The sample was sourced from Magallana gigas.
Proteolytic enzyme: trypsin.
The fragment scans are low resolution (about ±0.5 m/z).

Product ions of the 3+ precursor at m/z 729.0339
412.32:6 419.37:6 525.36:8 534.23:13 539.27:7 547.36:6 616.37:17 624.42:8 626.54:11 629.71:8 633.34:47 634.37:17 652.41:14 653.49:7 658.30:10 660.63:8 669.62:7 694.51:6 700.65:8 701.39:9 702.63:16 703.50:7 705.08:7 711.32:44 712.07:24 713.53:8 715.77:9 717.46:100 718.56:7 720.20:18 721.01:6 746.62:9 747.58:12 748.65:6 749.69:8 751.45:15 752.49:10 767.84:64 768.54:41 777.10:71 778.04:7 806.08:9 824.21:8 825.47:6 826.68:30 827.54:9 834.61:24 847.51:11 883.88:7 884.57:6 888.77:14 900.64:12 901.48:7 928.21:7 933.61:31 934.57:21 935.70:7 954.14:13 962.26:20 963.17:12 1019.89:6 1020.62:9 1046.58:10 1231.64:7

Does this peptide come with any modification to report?
Yes, it has carbamidomethylation on C8.

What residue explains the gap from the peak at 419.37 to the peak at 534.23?
The interval measures 114.86 and matches aspartate (D), residue mass 115.03.

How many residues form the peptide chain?
A total of 19 residues.

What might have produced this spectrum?
DFFEIVNC(cam)LLSTLVDSANK
Confidence in the match: 0.99
Alternatives: nothing close

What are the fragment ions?
* 419.37 = y4
* 534.23 = y5
* 633.34 = y6
* 847.51 = y8
* 824.21 = y15++
* 888.77 = y16++
* 962.26 = y17++
* 539.27 = b4
* 751.45 = b6
* 626.54 = b10++
* 777.10 = b13++
* 826.68 = b14++
* 616.37 = y6-NH3
* 711.32 = b12-H2O++
* 954.14 = b17-H2O++
* 767.84 = y14++ or b13-H2O++

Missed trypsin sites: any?
Count: 0.

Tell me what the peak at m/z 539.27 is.
That's b4 at m/z 539.27, in other words the first 4 residues (DFFE), charge 1+.

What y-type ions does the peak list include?
y4, y5, y6, y8, y15, y16 and y17.